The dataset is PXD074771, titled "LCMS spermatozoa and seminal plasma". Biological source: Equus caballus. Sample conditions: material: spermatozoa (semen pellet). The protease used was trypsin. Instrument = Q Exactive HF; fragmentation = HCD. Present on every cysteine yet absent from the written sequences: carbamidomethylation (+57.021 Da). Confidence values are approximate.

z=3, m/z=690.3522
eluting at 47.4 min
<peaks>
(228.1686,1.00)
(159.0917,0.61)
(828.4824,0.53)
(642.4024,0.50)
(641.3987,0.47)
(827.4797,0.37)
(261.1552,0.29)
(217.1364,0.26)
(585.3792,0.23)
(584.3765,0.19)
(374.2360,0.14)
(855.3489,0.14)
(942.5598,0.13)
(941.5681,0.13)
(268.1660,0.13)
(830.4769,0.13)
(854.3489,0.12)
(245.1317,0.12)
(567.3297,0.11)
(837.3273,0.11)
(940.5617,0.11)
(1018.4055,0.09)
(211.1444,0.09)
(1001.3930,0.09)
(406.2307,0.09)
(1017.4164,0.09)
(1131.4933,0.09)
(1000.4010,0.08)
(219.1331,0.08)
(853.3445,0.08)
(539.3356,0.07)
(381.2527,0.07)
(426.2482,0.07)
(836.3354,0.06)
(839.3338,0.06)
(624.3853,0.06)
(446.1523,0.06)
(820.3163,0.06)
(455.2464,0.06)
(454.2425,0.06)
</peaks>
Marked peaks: 261.1552 y2; 374.2360 y3; 584.3765 y5; 641.3987 y6; 827.4797 y7; 940.5617 y8; 245.1317 b2; 853.3445 b7; 217.1364 a2; 268.1660 internal GPL; 381.2527 internal GPLI; 446.1523 internal SNDE; 454.2425 internal IWGP; 159.0917 immonium W
Putative peptide: MLYSNDEYLIWGPLINK - near certain
Elemental formula: C97H145N21O27S
Precursor error: +0.4 ppm
Backbone bonds with an ion: 8 of 16
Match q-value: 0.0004
From protein: Metalloproteinase inhibitor 2 (A0A3Q2H3B8)
Residues the ladder does not order: M1-L2, Y3-E7, Y8-L9, P13-L14, N16-K17